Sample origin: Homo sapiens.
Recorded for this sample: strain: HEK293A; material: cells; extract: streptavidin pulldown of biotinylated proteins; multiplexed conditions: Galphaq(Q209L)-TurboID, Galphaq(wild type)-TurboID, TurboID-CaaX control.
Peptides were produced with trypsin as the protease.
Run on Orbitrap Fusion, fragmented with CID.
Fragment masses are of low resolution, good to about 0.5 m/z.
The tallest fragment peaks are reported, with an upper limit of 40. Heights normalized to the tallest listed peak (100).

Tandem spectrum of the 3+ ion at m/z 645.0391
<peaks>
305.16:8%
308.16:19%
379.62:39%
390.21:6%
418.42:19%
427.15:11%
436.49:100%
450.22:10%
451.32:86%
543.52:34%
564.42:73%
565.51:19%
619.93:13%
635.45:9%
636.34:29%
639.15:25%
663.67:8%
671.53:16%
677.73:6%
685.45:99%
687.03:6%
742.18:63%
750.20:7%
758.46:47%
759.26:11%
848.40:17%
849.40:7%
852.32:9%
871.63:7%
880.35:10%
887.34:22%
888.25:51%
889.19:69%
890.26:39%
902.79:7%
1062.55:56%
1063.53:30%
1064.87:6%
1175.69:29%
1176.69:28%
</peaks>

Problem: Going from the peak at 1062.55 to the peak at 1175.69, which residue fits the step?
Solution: For a gap of 113.14, the match is leucine or isoleucine (L/I), with residue mass 113.08.

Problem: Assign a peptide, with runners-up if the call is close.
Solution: (tmtpro)-ISMPDVDLH(cam)LK(tmtpro) - 90%

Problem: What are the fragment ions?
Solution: 390.21 (a1) | 418.42 (b1) | 436.49 (y4^2) | 451.32 (y1) | 543.52 (y6^2) | 564.42 (y2) | 565.51 (y2 13C) | 636.34 (b3) | 639.15 (p-H2O^3) | 685.45 (b9^2) | 742.18 (b10^2) | 758.46 (y3) | 759.26 (y3 13C) | 848.40 (b5) | 849.40 (b5 13C) | 871.63 (y4) | 1062.55 (b7) | 1063.53 (b7 13C) | 1175.69 (b8)

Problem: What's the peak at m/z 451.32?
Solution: m/z 451.32 is y1: the last residue (K), charge 1+.

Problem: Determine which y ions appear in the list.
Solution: y1, y2, y3, y4 and y6.